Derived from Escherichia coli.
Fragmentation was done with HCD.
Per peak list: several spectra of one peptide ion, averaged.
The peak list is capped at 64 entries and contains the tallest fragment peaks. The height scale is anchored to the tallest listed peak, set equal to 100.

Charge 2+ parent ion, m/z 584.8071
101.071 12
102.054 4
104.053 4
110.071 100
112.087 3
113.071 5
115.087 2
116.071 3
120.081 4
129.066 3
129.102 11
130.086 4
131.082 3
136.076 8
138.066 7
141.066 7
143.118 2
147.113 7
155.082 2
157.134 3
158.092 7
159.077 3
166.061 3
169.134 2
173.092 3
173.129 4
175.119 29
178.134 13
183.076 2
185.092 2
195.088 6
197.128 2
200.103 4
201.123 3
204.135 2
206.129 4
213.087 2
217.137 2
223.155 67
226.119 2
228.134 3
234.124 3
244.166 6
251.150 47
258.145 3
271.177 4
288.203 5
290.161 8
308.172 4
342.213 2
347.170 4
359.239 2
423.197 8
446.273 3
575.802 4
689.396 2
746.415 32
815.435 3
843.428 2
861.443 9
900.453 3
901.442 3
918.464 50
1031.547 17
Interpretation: HLGN(deam)GGSVSAIR [0.99]
Modified residues: deamidation on N4 | Formula: C48H81N17O17 | From protein: Acetate kinase (ackA, P0A6A3) | Organism: Escherichia coli | Residues whose order the peaks leave open: G6-V8
Ions assigned: H immonium (110.071) | R-NH3 immonium (112.087) | SA-CO internal (131.082) | SA-H2O internal (141.066) | y1-NH3 (158.092) | SA internal (159.077) | y1 (175.119) | a2 (223.155) | b2 (251.150) | VSA internal (258.145) | y2-NH3 (271.177) | y2 (288.203) | b3-H2O (290.161) | b3 (308.172) | y3-NH3 (342.213) | y3 (359.239) | b4 (423.197) | y4 (446.273) | p-H2O++ (575.802) | y7 (689.396) | y8 (746.415) | y9-H2O (843.428) | y9 (861.443) | y10-H2O (900.453) | y10-NH3 (901.442) | y10 (918.464) | y11 (1031.547)